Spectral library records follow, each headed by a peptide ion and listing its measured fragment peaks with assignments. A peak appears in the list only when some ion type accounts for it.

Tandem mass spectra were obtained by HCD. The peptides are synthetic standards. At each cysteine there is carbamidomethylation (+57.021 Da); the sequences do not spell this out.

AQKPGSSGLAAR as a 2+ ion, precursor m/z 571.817
175.119   2 "y1+", 183.076   7 "b2-NH3+", 200.103   16 "b2+",
311.170   2 "b3-NH3+", 328.199   1 "b3+", 408.222   5 "y9++",
463.265   2 "y10-H2O++", 472.269   18 "y10++", 487.299   1 "y5+",
563.303   2 "prec-NH3++", 574.330   2 "y6+", 661.361   2 "y7+",
718.383   5 "y8+", 797.428   2 "y9-H2O+", 798.411   3 "y9-NH3+",
815.437   100 "y9+", 943.532   9 "y10+"
Conf.: 99%

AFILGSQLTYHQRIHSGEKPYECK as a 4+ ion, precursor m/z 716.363
110.070   14 "immonium H", 120.081   26 "immonium F", 129.102   26 "y1-H2O+",
136.075   20 "immonium Y", 147.112   6 "y1+", 191.118   47 "a2+",
199.180   14 "int IL-CO", 219.113   51 "b2+", 227.175   10 "int IL",
307.141   17 "y2+", 332.196   25 "b3+", 696.303   14 "y5+",
752.374   9 "y12++", 787.717   18 "y19+++", 806.728   100 "y20+++",
816.406   14 "y13++", 824.386   9 "y6+", 844.423   100 "y21+++",
876.431   7 "y14-NH3++", 882.118   35 "y22+++", 884.922   8 "y14++",
966.464   10 "y15++", 1011.499   7 "b18-NH3++", 1016.976   13 "y16++",
1073.538   9 "y17++", 1097.501   7 "y9+", 1209.570   11 "y20++"
Conf.: 99%